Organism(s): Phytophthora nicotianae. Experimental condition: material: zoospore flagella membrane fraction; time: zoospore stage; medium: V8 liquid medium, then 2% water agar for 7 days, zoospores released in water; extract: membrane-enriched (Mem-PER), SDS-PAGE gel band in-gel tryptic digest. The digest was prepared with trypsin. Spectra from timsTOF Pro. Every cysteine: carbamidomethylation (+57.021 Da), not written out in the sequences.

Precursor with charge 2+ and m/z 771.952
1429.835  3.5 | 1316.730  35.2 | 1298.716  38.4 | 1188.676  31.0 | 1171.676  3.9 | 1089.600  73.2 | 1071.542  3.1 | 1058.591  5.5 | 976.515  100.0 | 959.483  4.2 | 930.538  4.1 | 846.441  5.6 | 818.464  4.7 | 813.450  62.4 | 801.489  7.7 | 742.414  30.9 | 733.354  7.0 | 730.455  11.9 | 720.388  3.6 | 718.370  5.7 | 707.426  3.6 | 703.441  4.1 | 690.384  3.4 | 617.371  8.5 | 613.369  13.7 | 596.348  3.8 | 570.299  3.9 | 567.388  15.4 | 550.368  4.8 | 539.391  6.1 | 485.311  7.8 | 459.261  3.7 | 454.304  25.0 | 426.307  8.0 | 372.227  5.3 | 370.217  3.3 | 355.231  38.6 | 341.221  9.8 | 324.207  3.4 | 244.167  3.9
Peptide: LLQVLYAEQIQPK
Estimated confidence: 99%
Other candidates: none
Mods: none
Chemical formula: C72H119N17O20
Calculated monoisotopic mass: 1541.8817 Da
Explained intensity: 89%
Cleavages seen: 10 of 12
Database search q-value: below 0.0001
Residues whose order the peaks leave open: P12-K13
Explained peaks: 244.17 y2, 341.22 internal LQV, 355.23 b3, 372.23 y3, 426.31 a4, 454.30 b4, 485.31 y4, 539.39 a5, 550.37 b5-NH3, 567.39 b5, 596.35 y5-NH3, 613.37 y5, 730.46 b6, 742.41 y6, 801.49 b7, 813.45 y7, 930.54 b8, 959.48 y8-NH3, 976.52 y8, 1058.59 b9, 1089.60 y9, 1171.68 b10, 1188.68 y10, 1298.72 y11-H2O, 1316.73 y11